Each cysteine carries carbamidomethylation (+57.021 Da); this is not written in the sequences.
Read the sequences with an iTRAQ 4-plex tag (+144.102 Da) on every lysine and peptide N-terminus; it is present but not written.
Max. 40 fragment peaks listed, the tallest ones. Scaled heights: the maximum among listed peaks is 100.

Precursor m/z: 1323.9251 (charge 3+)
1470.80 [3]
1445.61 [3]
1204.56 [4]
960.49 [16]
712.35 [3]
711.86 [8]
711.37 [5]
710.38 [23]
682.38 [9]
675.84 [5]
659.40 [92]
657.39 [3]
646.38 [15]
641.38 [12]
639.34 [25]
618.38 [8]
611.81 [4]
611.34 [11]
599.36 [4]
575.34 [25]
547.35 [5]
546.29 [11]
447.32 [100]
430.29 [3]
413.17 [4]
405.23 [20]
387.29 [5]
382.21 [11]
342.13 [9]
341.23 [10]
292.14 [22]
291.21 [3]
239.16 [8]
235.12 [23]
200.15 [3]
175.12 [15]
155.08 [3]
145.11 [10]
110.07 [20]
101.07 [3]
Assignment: M(ox)LPHAPGVQMQAIPEDAVHEDS(ph)GDEDGEDPDKR (probable)
PTMs: oxidation on M1 and phosphorylation on S22; Calculated mass: 3968.7438 Da; Precursor mass error: +2.4 ppm; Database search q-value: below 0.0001; Protein match: Histone deacetylase 2 (Hdac2, P70288); Residues: 373-405; Measured neutral mass: 3968.753 Da
Ions assigned:
175.12	y1
447.32	y2
659.40	y4
960.49	y7
1204.56	y9
292.14	b1
405.23	b2
639.34	b4
710.38	b5
546.29	b9 2+
611.81	b10 2+
675.84	b11 2+
430.29	y2-NH3
641.38	y4-H2O
341.23	b2-CH4SO
575.34	b4-CH4SO
646.38	b5-CH4SO
1470.80	b13-CH4SO
611.34	a4
682.38	a5
155.08	int. PG
235.12	int. PH
342.13	int. PED
382.21	int. PGVQ
413.17	int. PEDA
101.07	imm Q
110.07	imm H
145.11	intact tag

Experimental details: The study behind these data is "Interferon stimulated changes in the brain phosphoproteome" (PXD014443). The sample was obtained from Mus musculus. Conditions of this sample: material: primary astrocytes; extract: singly phosphorylated peptides; fraction: 2. The proteins were cleaved with trypsin. The instrument used was Q Exactive.